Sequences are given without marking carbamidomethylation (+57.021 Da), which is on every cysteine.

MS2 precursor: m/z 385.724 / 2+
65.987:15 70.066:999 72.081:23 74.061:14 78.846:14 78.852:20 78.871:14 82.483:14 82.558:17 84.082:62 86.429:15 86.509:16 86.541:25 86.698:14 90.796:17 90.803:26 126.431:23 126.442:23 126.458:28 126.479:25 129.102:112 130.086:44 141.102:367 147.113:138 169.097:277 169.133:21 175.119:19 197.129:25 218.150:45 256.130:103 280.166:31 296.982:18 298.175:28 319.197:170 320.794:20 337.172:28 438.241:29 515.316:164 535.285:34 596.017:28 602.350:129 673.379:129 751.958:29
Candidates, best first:
1) APSVPATK: 85%
2) anything else: 15%
Modified residues: none | Molecular formula: C34H59N9O11 | Monoisotopic mass: 769.4334 Da | Share of listed intensity explained: 78% | Bond coverage: 4 of 7 | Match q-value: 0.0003 | Stretches of unproven order: A1-P2, V4-P5, A6-T7
Peak identities: 147.113 is y(1) +K, 319.197 is y(3) +AT, 515.316 is y(5) +VP, 602.350 is y(6) +S, 169.097 is b(2) +AP, 256.130 is b(3) +S, 129.102 is y(1)-H2O, 130.086 is y(1)-NH3, 141.102 is a(2), 169.133 is int VP-CO, 197.129 is int VP, 70.066 is imm. P, 72.081 is imm. V, 74.061 is imm. T, 84.082 is imm. K-NH3

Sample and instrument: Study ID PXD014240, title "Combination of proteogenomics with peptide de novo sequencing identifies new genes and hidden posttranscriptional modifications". The sample comes from Sordaria macrospora. Sample details: strain: R19027 (wild type); genotype: wild type; genome: PRJNA391581; material: mycelium; time: 7 days; medium: BMM liquid medium; method: trypsin digestion, pH 8. Digestion: trypsin.